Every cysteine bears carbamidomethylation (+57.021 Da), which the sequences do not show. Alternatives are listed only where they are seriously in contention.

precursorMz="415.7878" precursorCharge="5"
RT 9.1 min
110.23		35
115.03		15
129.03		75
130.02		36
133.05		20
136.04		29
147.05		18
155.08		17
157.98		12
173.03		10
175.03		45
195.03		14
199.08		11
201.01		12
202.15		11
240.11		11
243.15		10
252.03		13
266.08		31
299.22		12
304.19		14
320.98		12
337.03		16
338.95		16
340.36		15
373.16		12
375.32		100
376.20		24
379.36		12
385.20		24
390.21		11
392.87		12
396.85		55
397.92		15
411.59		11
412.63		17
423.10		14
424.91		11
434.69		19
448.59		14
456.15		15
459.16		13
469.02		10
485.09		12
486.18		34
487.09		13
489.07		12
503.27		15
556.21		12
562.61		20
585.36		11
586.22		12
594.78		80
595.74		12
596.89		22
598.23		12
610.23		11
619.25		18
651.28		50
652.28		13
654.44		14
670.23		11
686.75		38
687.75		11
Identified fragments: 175.03 y1 +R | 304.19 y2 +E | 503.27 y4 +QA | 266.08 b2 +HQ | 594.78 b9^2 | 396.85 b9^3 | 651.28 b10^2 +L | 686.75 b11^2 +A | 670.23 b5-NH3 | 375.32 y3 or a3 | 110.23 H immonium
Best match: HQHM(ox)HDRDDLAAEQAER
Match confidence: very high
Monoisotopic mass: 2073.9035 Da; Explained intensity: 36%; Bond coverage: 7 of 16; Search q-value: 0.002; Protein: FACT complex subunit spt16 (dre4, Q8IRG6); Location: 760-776; Organism: Drosophila melanogaster; Order taken from the database: H1-Q2, H3-D9, A12-E13, Q14-A15

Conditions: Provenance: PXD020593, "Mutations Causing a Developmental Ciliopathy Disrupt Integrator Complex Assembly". The study covers Drosophila melanogaster and Homo sapiens. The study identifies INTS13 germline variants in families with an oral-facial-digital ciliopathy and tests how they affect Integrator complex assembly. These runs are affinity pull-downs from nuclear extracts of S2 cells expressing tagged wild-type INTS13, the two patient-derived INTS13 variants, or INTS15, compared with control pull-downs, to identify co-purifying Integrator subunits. Recorded for this sample: strain: S2. The enzyme used for digestion was trypsin. The measurements were made on Orbitrap Fusion. The fragment scans are low resolution (about ±0.5 m/z).